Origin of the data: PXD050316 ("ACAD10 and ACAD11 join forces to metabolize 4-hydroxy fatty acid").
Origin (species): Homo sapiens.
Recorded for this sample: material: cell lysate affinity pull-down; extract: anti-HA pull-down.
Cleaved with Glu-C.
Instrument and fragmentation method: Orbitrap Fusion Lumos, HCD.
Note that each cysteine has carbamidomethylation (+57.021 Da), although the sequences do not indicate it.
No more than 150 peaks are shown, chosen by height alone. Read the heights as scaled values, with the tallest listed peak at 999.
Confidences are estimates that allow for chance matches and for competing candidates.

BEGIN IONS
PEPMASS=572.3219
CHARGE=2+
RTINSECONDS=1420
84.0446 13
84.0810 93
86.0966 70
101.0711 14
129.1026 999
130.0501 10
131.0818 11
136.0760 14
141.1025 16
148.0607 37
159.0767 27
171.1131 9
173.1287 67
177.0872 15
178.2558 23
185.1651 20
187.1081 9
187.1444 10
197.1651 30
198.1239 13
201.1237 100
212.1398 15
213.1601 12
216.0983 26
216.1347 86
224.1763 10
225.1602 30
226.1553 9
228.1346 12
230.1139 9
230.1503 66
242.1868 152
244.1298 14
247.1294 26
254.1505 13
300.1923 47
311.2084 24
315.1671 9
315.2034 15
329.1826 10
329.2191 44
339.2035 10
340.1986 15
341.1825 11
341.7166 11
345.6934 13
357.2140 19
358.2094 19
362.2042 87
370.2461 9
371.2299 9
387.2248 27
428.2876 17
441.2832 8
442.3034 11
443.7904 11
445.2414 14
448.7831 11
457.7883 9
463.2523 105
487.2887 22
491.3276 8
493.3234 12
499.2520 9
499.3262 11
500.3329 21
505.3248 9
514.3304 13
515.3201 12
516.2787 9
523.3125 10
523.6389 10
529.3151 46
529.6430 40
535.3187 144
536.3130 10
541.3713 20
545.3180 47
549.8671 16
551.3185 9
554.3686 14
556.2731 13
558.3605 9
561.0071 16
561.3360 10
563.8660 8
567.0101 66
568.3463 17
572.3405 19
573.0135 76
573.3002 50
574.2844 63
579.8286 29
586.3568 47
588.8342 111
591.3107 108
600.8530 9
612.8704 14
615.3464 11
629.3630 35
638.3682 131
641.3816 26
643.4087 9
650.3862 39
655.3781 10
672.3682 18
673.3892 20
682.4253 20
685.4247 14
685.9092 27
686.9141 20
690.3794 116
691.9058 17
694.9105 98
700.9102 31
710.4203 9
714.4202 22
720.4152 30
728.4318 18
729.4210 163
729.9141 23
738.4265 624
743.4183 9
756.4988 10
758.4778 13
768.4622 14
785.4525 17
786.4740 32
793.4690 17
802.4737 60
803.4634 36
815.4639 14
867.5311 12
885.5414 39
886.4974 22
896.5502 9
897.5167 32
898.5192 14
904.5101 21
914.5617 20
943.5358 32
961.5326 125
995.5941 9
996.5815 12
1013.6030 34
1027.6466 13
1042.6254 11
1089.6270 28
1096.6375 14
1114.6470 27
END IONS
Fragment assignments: {"84.0446": "immonium E-H2O", "84.0810": "immonium K-NH3", "86.0966": "immonium L/I", "101.0711": "immonium Q", "130.0501": "y(1)-H2O", "148.0607": "y(1)", "224.1763": "b(2)-H2O", "225.1602": "b(2)-NH3", "242.1868": "b(2)", "247.1294": "y(2)", "341.7166": "b(6) 2+", "370.2461": "b(3)", "441.2832": "b(4)", "554.3686": "b(5)", "682.4253": "b(6)", "897.5167": "b(8)", "898.5192": "b(8) M+1", "996.5815": "b(9)"}
Top candidate: KLQALQSQVE (90%)
Mods: none | Elemental formula: C49H86N14O17 | Intensity explained: 10% | Source protein: Unconventional myosin-XVIIIa (MYO18A, Q92614) | Taxon: Homo sapiens | Stretches of unproven order: K1-L2, S7-Q8